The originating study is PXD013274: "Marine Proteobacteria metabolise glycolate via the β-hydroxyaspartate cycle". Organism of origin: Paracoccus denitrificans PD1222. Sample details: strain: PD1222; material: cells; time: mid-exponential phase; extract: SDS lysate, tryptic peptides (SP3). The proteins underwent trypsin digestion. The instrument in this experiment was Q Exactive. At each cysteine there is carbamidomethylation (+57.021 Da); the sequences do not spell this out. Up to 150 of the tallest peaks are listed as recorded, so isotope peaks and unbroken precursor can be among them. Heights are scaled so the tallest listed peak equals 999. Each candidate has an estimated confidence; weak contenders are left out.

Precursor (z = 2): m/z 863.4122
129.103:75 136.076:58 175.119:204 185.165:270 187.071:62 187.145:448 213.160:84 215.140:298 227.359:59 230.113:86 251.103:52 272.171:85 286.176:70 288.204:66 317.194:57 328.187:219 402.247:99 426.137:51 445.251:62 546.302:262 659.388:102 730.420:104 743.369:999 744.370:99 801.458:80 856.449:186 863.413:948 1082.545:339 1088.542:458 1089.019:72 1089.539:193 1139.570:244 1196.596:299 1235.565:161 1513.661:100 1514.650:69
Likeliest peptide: VIDYM[Oxidation]GDDAAITQAAR
How sure: very high
Modifications: oxidation on M5; Monoisotopic mass: 1724.8039 Da; From protein: Flavin-dependent thymidylate synthase (thyX, A1B0K1); Location: 56-71; Observed mass: 1724.810 Da; Order not fixed by the main ion series: V1-I2, G6-D8
Ions assigned: 136.076 is immonium Y, 175.119 is y1, 185.165 is a2, 213.160 is b2, 286.176 is int. AIT, 317.194 is y3, 328.187 is b3, 445.251 is y4, 546.302 is y5, 659.388 is y6, 730.420 is y7, 801.458 is y8, 863.413 is parent++, 1088.542 is y11, 1089.539 is y11 M+1, 1235.565 is y12, 1513.661 is y14